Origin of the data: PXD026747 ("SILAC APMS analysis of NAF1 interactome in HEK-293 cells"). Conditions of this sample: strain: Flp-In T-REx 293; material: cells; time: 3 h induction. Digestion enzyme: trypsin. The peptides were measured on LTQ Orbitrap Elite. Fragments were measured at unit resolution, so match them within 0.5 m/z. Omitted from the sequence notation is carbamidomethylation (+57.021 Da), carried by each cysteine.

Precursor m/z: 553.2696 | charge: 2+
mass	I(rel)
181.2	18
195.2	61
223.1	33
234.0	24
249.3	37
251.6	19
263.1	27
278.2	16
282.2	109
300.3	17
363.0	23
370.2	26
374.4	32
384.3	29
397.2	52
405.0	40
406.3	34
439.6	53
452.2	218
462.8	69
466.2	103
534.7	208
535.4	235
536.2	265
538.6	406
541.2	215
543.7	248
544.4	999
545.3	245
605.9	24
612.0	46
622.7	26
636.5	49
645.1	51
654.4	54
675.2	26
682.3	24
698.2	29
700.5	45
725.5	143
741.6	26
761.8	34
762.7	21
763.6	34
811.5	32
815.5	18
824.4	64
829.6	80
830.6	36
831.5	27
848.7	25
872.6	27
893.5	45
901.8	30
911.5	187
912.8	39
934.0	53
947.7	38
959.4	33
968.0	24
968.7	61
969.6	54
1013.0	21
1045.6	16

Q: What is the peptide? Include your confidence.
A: HGSVSADEAAR[+6.0201] - 0.98

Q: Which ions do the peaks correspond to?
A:
ion	m/z
precursor-H2O^2+	544.4
y4	452.2
y9	911.5
y7	725.5
b3	282.2
y8	824.4
y10	968.7
b2	195.2
b7	654.4
y9-H2O	893.5
y1	181.2

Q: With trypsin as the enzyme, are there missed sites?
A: None present.

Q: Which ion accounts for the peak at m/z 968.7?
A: The peak at m/z 968.7 is the ion y10, which here means the last 10 residues (GSVSADEAAR), charge 1+.

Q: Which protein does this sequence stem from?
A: Ceroid-lipofuscinosis neuronal protein 6 (CLN6, Q9NWW5), residues 29 to 39.

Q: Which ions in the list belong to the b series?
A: b2, b3 and b7.